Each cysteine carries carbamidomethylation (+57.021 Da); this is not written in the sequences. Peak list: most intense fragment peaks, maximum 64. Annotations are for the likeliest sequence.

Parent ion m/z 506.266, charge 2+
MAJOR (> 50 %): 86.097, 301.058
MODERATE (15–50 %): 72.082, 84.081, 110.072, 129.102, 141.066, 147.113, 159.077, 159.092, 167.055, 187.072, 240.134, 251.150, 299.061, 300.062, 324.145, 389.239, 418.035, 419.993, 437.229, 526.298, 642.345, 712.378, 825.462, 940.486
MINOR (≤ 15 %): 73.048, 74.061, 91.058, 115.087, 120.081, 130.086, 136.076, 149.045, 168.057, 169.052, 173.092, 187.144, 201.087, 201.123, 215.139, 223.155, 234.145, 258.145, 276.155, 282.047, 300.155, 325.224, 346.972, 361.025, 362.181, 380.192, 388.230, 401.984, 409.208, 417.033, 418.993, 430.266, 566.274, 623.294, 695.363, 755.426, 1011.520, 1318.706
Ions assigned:
  86.10 Imm-L/I
  712.38 y5
  825.46 y6
  526.30 y4
  129.10 y1-H2O
  437.23 internal LWH
  940.49 y7
  159.09 Imm-W
  147.11 y1
  187.07 b2
  159.08 a2
  110.07 Imm-H
  251.15 internal HI
  389.24 y3
  84.08 Imm-K-NH3
  324.15 internal WH
  130.09 y1-NH3
  258.15 y2-H2O
  1011.52 parent
  623.29 b5
  223.16 internal HI-CO
  276.16 y2
  380.19 internal HIE
  566.27 internal WHIE
  362.18 internal HIE-H2O
  300.16 b3
First choice: ADLWHIEK (99%)
Chemical formula: C47H70N12O13
Monoisotopic mass: 1010.5185 Da
Backbone bonds with an ion: 7 of 7
Stretches of unproven order: none

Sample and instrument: The specimen is from Flavobacterium johnsoniae. Conditions of this sample: strain: CJ1827 (streptomycin-resistant derivative of ATCC 17061); material: cell lysate; medium: Casitone Yeast Extract (CYE); extract: anti-GFP co-immunoprecipitation after DSSO cross-linking. Proteins were cut into peptides with trypsin. MS instrument: Q Exactive Plus. Fragment m/z values are singly charged equivalents where a charge could be assigned, and as recorded otherwise.